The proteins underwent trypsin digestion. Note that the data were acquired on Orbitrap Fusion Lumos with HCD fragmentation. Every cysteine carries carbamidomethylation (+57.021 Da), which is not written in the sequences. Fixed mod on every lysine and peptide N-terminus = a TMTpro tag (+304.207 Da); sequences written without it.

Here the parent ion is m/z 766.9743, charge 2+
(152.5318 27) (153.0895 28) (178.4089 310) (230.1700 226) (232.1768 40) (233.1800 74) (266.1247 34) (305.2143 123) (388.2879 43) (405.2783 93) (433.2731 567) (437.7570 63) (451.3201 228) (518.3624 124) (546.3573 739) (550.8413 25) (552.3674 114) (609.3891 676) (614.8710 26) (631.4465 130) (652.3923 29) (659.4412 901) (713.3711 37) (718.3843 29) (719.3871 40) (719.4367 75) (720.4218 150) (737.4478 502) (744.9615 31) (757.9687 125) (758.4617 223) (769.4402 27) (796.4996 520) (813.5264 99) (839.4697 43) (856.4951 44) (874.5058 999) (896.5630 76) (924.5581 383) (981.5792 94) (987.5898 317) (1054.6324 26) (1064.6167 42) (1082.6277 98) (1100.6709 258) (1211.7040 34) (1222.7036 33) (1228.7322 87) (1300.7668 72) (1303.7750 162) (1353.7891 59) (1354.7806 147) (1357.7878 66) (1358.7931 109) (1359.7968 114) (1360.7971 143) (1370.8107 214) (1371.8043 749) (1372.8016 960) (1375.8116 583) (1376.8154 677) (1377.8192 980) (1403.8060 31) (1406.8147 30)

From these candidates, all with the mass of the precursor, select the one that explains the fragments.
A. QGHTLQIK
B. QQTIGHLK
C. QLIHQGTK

Answer: C

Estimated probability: 99%
Matched peaks: 266.12 (int. HQ), 305.21 (whole tag), 405.28 (a1), 433.27 (b1), 437.76 (y5^2), 451.32 (y1), 518.36 (a2), 546.36 (b2), 550.84 (y7^2), 552.37 (y2), 609.39 (y3), 631.45 (a3), 659.44 (b3), 719.44 (y4-H2O), 720.42 (y4-NH3), 737.45 (y4), 757.97 (p-H2O^2), 758.46 (p-NH3^2), 796.50 (b4), 856.50 (y5-H2O), 874.51 (y5), 896.56 (a5), 924.56 (b5), 981.58 (b6), 987.59 (y6), 1054.63 (a7), 1064.62 (b7-H2O), 1082.63 (b7), 1100.67 (y7)